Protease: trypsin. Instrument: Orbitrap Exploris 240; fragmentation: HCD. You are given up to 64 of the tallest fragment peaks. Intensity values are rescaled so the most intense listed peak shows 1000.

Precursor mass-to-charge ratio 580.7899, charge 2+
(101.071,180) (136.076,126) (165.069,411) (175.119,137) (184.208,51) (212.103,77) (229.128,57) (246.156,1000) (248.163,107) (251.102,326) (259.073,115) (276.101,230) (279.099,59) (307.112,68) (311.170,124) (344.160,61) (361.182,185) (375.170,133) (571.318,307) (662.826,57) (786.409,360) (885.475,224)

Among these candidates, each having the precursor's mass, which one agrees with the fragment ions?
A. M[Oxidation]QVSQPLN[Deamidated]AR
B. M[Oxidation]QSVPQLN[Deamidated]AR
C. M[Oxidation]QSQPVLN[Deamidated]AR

M[Oxidation]QVSQPLN[Deamidated]AR (A). The b and y ion matches total 8 for A, 5 for B and 5 for C.

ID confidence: 99%
Fragment matches:
- 246.156: y2
- 786.409: y7
- 571.318: y5
- 276.101: b2
- 885.475: y8
- 361.182: y3
- 101.071: immonium Q
- 175.119: y1
- 375.170: b3
- 311.170: b3-CH4SO
- 259.073: b2-NH3
- 212.103: b2-CH4SO
- 344.160: y3-NH3
- 229.128: y2-NH3